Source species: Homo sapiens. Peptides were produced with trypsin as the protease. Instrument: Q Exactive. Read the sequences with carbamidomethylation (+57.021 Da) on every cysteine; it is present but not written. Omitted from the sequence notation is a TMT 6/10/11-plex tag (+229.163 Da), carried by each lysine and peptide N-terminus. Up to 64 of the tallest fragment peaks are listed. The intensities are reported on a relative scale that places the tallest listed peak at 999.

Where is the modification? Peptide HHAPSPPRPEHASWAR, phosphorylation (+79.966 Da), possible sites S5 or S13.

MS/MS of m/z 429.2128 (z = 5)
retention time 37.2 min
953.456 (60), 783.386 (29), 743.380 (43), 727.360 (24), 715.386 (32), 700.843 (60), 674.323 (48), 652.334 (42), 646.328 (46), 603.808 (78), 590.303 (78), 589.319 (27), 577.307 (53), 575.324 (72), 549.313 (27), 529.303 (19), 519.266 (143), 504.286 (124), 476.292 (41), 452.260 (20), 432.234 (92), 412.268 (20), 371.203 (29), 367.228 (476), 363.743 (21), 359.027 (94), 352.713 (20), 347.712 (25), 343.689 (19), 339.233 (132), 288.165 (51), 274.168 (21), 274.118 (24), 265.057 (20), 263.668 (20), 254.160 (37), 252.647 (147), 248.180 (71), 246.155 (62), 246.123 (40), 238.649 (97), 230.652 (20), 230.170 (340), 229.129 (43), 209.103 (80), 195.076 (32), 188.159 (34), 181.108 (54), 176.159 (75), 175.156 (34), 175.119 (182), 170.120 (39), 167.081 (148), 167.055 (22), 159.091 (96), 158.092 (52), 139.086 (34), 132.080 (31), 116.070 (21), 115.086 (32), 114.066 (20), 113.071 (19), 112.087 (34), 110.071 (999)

The modification sits at S5, so the peptide is HHAPS[Phospho]PPRPEHASWAR. A modification at S5 accounts for y4 at 519.266, y5 at 590.303 and y10^2 at 603.808, whereas one at S13 does not.

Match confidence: secure, 99%
Fragment annotation: 175.119 y1; 246.155 y2; 432.234 y3; 519.266 y4; 590.303 y5; 727.360 y6; 953.456 y8; 603.808 y10^2; 652.334 y11^2; 367.228 b1; 504.286 b2; 252.647 b2^2; 575.324 b3; 288.165 b3^2; 158.092 y1-NH3; 229.129 y2-NH3; 371.203 b5-H3PO4^2; 339.233 a1; 476.292 a2; 181.108 int. HA-CO; 209.103 int. HA; 246.123 int. SW-CO; 254.160 int. PR; 265.057 int. PS[Phospho]; 274.118 int. SW; 577.307 int. PPRPE; 110.071 immonium H; 112.087 immonium R-NH3; 159.091 immonium W; 230.170 tag ion